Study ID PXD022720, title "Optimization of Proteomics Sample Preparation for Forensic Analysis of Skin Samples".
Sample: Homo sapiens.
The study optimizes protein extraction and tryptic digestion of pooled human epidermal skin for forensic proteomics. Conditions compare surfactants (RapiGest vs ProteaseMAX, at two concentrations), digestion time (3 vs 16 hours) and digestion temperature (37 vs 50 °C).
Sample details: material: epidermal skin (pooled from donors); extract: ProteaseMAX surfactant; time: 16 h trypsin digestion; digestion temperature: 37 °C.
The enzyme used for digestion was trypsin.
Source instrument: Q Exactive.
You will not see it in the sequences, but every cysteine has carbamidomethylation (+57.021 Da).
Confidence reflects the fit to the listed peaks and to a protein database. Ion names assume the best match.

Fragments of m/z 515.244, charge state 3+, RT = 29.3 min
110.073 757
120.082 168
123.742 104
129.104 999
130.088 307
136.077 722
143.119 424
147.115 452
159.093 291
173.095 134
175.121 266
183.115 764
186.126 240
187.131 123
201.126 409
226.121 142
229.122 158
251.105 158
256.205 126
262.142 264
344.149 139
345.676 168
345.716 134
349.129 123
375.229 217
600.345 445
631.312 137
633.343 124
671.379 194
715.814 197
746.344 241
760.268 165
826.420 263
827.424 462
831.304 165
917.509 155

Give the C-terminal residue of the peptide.
Lysine, symbol K.

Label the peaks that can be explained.
147.115	y1
262.142	y2
375.229	y3
600.345	y5
671.379	y6
715.814	y12++
229.122	b2
344.149	b3
129.104	y1-H2O
130.088	y1-NH3
201.126	a2
226.121	int. PQ
110.073	immonium H
136.077	immonium Y

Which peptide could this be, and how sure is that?
LDDYNDHAPQIDK (99%)

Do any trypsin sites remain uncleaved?
Zero missed sites.

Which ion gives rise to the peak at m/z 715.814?
The ion y12++ gives the peak at m/z 715.814; it corresponds to the last 12 residues (DDYNDHAPQIDK), charge 2+.